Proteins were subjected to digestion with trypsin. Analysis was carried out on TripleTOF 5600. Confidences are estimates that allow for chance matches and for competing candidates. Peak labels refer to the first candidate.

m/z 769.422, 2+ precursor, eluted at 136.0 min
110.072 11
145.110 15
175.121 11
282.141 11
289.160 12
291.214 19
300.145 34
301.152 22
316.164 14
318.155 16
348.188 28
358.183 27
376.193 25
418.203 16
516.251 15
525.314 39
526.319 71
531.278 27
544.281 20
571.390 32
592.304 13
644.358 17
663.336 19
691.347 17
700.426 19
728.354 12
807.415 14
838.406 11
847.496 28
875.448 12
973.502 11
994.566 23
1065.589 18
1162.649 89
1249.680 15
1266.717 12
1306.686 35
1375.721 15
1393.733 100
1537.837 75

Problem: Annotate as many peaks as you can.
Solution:
175.121 → y(1)
289.160 → b(2)
316.164 → internal PAF
358.183 → b(3)-H2O
376.193 → b(3)
544.281 → b(5)
571.390 → y(5)
691.347 → b(6)
700.426 → y(6)
838.406 → b(7)
847.496 → y(7)
994.566 → y(8)
1065.589 → y(9)
1162.649 → y(10)
1249.680 → y(11)
1306.686 → y(12)
1537.837 → precursor

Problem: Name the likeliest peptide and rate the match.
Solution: [iTRAQ4plex]-SGSPAFFEALVIR
Certainty: 0.99

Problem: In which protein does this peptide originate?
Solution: Restriction endonuclease (DN052_12140, A0A2W1K0U8), residues 159 to 171.

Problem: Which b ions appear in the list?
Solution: b2, b3, b5, b6 and b7.

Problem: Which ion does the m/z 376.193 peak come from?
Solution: That's b(3) at m/z 376.193, in other words the first 3 residues (SGS), charge 1+.